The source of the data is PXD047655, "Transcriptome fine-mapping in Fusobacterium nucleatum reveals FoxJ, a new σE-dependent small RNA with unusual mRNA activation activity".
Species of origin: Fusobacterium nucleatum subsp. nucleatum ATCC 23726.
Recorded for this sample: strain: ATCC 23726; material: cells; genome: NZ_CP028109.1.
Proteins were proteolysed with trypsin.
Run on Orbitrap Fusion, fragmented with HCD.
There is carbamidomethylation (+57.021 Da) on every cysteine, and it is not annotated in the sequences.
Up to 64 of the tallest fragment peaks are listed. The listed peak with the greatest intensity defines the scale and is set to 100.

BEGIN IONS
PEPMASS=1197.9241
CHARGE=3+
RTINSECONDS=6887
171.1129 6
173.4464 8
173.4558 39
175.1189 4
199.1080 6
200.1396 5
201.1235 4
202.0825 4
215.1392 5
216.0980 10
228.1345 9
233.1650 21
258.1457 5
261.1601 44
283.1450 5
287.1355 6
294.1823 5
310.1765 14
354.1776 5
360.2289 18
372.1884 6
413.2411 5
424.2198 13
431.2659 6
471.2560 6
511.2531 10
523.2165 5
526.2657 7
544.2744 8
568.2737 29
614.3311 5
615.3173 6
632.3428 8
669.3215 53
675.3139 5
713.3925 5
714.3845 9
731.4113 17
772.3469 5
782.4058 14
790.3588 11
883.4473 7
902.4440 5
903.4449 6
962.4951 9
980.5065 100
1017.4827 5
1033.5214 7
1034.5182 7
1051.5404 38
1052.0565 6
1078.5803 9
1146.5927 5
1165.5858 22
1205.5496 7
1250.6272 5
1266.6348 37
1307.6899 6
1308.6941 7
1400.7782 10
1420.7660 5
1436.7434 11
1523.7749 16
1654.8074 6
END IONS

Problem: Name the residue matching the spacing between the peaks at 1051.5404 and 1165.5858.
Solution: The separation is 114.0454, consistent with asparagine (N) at residue mass 114.0429.

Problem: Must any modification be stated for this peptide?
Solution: Yes, the peptide is modified: oxidation on M20.

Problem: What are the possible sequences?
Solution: LFVASNVGMNLSDTSATSLM[Oxidation]SGINNAPTITGSNYK
How sure: strong
Other possibilities: -

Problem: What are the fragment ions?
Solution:
171.1129  int VA
199.1080  int PT
200.1396  int NL-CO
201.1235  int LS
202.0825  int SN
215.1392  int TI
228.1345  int NL
233.1650  a2
258.1457  int VAS
261.1601  b2
310.1765  y2
360.2289  b3
372.1884  int VASN
413.2411  int PTIT
424.2198  y3
431.2659  b4
511.2531  y4
568.2737  y5
614.3311  b6-H2O
615.3173  b6-NH3
632.3428  b6
669.3215  y6
713.3925  b7-H2O
714.3845  b7-NH3
731.4113  b7
782.4058  y7
883.4473  y8
902.4440  b9-NH3
903.4449  b9-NH3+i
962.4951  y9-H2O
980.5065  y9
1033.5214  b10
1034.5182  y10-NH3
1051.5404  y10
1146.5927  b11
1165.5858  y11

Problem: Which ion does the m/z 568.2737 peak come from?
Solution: What appears at m/z 568.2737 is y5, namely the last 5 residues (GSNYK), charge 1+.

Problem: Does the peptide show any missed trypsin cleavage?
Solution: There are none.